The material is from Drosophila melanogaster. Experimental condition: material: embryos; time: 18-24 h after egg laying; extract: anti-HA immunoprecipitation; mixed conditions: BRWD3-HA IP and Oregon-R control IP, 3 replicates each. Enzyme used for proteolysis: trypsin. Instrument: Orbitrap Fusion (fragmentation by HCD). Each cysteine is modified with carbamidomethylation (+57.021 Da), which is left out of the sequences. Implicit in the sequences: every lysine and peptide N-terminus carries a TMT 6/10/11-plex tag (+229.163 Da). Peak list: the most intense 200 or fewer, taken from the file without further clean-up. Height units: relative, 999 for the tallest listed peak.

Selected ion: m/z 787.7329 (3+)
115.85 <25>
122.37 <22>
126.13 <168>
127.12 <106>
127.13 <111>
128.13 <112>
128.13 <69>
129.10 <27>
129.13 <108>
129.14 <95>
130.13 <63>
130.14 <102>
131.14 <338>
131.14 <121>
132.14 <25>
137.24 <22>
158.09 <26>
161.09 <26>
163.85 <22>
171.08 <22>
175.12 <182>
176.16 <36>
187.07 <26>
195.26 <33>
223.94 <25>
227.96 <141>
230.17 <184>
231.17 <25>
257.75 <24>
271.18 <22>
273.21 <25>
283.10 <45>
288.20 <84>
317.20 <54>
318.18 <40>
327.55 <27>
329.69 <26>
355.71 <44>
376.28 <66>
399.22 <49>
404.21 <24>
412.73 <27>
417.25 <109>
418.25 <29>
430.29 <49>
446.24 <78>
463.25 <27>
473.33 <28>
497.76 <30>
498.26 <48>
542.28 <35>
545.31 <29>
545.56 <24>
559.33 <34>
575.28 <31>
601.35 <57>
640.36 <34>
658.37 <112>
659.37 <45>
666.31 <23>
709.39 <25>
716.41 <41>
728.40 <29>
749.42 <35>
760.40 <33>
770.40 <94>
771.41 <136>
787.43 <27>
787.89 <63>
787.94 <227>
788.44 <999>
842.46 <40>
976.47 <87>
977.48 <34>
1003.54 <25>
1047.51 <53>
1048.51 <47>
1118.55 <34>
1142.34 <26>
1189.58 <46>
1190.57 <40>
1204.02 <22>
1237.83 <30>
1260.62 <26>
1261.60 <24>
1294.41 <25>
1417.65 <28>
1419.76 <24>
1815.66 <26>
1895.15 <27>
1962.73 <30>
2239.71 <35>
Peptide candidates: {"SIGNGPSTSAAAAANSSLESPSR": "99%"}
Matched intensity: 44%
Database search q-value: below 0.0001
Neutral mass: 2360.177 Da
Order not shown by the fragments: G3-N4, P6-S7, T8-A10, N15-L18, S20-S22
Matched peaks: 126.13 tag reporter, 127.12 tag reporter, 127.13 tag reporter, 128.13 tag reporter, 128.13 tag reporter, 129.13 tag reporter, 129.14 tag reporter, 130.13 tag reporter, 130.14 tag reporter, 131.14 tag reporter, 131.14 tag reporter, 132.14 tag reporter iso1, 158.09 y1-17, 175.12 y1, 230.17 whole tag, 231.17 whole tag iso1, 317.20 b1, 430.29 b2, 446.24 y4, 575.28 y5, 601.35 b4, 640.36 b5-18, 658.37 b5, 659.37 b5 iso1, 842.46 b7, 976.47 y9, 977.48 y9 iso1, 1047.51 y10, 1048.51 y10 iso1, 1118.55 y11, 1189.58 y12, 1260.62 y13